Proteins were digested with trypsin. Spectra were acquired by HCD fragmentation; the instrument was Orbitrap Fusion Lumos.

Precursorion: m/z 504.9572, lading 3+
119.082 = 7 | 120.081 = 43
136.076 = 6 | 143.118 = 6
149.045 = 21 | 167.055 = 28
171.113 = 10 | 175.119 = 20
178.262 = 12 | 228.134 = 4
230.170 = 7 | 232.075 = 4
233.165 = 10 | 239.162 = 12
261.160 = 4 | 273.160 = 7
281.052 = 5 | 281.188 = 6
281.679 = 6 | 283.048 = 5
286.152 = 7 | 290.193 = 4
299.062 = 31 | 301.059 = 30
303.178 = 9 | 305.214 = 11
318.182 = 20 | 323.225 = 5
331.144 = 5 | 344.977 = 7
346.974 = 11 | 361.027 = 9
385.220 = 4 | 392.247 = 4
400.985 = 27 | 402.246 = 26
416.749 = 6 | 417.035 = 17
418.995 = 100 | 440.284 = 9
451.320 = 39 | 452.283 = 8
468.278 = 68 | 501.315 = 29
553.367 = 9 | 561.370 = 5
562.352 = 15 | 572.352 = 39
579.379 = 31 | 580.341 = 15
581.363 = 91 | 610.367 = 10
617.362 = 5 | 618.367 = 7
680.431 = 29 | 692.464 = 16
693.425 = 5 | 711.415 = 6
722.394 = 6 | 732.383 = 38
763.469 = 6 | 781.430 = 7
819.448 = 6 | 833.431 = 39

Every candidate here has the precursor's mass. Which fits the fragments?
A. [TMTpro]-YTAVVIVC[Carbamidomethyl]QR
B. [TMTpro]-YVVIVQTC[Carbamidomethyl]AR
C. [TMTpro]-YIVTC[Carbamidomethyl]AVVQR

[TMTpro]-YIVTC[Carbamidomethyl]AVVQR, labeled C.

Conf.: 99%
Peak labels:
136.076: imm. Y
175.119: y1
286.152: y2-NH3
303.178: y2
305.214: tag ion
331.144: internal C[Carbamidomethyl]AV
385.220: y3-NH3
402.246: y3
440.284: a1
468.278: b1
501.315: y4
553.367: a2
572.352: y5
581.363: b2
680.431: b3
732.383: y6
763.469: b4-H2O
833.431: y7